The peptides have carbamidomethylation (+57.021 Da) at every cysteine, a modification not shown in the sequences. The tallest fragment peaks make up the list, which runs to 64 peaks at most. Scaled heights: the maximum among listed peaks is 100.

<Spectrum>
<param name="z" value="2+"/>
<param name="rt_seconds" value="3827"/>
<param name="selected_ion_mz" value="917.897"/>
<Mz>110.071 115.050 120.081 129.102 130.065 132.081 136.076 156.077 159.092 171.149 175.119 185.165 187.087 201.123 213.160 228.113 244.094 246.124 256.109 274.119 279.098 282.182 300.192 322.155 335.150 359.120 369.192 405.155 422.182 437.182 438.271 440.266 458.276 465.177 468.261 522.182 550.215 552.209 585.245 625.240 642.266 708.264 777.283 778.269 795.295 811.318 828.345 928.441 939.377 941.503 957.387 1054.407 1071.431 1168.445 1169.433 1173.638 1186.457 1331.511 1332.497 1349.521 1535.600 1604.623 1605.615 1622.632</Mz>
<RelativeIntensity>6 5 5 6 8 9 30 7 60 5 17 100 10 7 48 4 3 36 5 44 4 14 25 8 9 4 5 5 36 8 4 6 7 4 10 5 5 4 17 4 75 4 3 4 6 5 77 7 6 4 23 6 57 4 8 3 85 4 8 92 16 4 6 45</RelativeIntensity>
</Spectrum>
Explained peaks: 175.119 = y1 +R; 335.150 = y2 +C; 422.182 = y3 +S; 585.245 = y4 +Y; 642.266 = y5 +G; 828.345 = y6 +W; 957.387 = y7 +E; 1071.431 = y8 +N; 1186.457 = y9 +D; 1349.521 = y10 +Y; 1535.600 = y11 +W; 1622.632 = y12 +S; 213.160 = b2 +VI; 300.192 = b3 +S; 405.155 = y3-17; 625.240 = y5-17; 811.318 = y6-17; 939.377 = y7-18; 1054.407 = y8-17; 1168.445 = y9-18; 1169.433 = y9-17; 1331.511 = y10-18; 1332.497 = y10-17; 1604.623 = y12-18; 1605.615 = y12-17; 282.182 = b3-18; 468.261 = b4-18; 185.165 = a2; 201.123 = int IS; 244.094 = int NE; 246.124 = int SW-28; 256.109 = int SW-18; 274.119 = int SW; 279.098 = int YD; 359.120 = int DNE; 437.182 = int SWY; 465.177 = int WYD; 522.182 = int YDNE; 552.209 = int SWYD; 136.076 = imm Y; 159.092 = imm W
Best candidate: VISWYDNEWGYSCR - firm
Mods: only the fixed ones
Formula: C83H111N21O25S
Theoretical neutral mass: 1833.7781 Da
Cleavages seen: 12 of 13
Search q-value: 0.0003
Residues whose order the peaks leave open: V1-I2

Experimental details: Proteins were subjected to digestion with trypsin. Instrument = Orbitrap Exploris 480; fragmentation = HCD.